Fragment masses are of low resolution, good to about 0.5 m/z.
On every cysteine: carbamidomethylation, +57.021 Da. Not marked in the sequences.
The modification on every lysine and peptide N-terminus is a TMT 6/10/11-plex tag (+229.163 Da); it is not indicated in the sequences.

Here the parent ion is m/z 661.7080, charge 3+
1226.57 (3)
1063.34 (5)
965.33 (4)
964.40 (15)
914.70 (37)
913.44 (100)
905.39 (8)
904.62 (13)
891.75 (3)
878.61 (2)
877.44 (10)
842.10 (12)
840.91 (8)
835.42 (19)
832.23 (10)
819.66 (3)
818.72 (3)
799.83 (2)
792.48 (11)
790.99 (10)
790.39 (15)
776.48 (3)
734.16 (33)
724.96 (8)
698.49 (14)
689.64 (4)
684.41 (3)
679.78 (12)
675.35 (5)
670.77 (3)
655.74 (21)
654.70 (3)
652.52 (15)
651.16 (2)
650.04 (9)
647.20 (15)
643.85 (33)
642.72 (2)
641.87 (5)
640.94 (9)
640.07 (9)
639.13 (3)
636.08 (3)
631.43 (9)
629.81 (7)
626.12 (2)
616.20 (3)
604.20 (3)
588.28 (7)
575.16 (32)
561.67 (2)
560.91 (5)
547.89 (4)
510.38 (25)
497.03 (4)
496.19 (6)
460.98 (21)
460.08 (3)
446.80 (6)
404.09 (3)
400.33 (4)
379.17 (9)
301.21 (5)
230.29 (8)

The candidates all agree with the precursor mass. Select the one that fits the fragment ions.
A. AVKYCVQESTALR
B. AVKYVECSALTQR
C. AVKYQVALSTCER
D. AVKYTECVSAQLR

Answer: B
Looking at matched b and y ions, we get 12 for A, 21 for B, 11 for C and 10 for D.

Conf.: almost certain
Ions assigned: 301.21 b1 | 379.17 b3^2 | 400.33 b2 | 404.09 y3 | 460.98 b4^2 | 510.38 b5^2 | 575.16 b6^2 | 588.28 y5 | 655.74 prec-H2O^3 | 675.35 y6 | 698.49 b8^2 | 734.16 b9^2 | 790.39 b10^2 | 792.48 y11^2 | 832.23 b11-H2O^2 | 835.42 y7 | 840.91 b11^2 | 842.10 y12^2 | 964.40 y8 | 965.33 y8 M+1 | 1063.34 y9 | 1226.57 y10